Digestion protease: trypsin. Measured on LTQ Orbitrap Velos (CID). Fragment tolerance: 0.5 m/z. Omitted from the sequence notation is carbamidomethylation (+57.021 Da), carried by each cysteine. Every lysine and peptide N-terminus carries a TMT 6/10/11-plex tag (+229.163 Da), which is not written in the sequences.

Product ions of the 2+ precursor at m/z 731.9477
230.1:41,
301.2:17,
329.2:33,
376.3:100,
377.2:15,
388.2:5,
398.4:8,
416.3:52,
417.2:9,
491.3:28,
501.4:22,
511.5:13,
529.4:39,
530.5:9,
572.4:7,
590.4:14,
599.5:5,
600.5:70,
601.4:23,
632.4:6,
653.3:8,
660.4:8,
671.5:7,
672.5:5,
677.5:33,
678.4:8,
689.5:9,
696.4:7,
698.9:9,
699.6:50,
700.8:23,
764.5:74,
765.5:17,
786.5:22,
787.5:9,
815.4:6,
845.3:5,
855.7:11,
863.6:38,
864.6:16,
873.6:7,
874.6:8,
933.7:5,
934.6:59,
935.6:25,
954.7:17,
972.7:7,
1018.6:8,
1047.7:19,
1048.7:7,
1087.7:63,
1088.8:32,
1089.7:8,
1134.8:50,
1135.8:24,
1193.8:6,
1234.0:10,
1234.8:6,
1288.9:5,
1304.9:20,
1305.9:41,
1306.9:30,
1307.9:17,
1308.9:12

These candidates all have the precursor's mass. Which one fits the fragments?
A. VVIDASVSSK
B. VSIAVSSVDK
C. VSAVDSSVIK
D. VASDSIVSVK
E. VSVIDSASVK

Candidate B.

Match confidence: near certain, 99%
Explained peaks: a1 301.2, b1 329.2, y1 376.3, y1 13C 377.2, a2 388.2, b2-H2O 398.4, b2 416.3, b2 13C 417.2, y2 491.3, a3 501.4, b3-H2O 511.5, b3 529.4, b3 13C 530.5, y3 590.4, b4 600.5, b4 13C 601.4, y4-NH3 660.4, a5 671.5, y4 677.5, y4 13C 678.4, b5 699.6, y5 764.5, y5 13C 765.5, b6 786.5, b6 13C 787.5, b7-H2O 855.7, y6 863.6, y6 13C 864.6, b7 873.6, y7 934.6, y7 13C 935.6, b8-H2O 954.7, b8 972.7, y8 1047.7, y8 13C 1048.7, b9 1087.7, b9 13C 1088.8, y9 1134.8, y9 13C 1135.8